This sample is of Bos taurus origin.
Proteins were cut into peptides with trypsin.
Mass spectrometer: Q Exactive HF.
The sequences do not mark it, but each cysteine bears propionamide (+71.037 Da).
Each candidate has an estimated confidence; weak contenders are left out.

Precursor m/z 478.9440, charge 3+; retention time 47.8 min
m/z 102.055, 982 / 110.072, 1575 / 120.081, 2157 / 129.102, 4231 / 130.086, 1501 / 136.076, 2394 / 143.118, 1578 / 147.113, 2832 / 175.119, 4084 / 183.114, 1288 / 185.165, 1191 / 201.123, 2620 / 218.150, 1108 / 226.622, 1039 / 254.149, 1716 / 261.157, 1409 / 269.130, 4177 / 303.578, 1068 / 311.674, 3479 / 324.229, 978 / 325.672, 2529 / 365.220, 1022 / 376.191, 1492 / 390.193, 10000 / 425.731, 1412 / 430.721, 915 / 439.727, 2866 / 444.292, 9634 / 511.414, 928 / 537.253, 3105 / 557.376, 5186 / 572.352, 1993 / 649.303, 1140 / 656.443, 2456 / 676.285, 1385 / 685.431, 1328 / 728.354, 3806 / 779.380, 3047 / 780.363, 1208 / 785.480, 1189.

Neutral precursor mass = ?
Mass (neutral) 1433.810 Da, computed as (m/z − 1.00728) × 3.

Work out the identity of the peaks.
Imm-E 102.055 | Imm-H 110.072 | y1 175.119 | b5++ 269.130 | b6++ 325.672 | b7++ 390.193 | b8-H2O++ 430.721 | b8++ 439.727 | y4 444.292 | b5 537.253 | y5 557.376 | y6 656.443 | b7 779.380 | y7 785.480

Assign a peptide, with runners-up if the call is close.
ARDHGLEVLGLVR
P(correct): 99%

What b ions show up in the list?
b5, b6, b7 and b8.

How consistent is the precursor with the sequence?
The mass error is -0.1 ppm, as the calculated m/z is 478.9440.

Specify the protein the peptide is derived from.
U8 snoRNA-decapping enzyme (NUDT16, A1A4Q9), residues 130 to 142.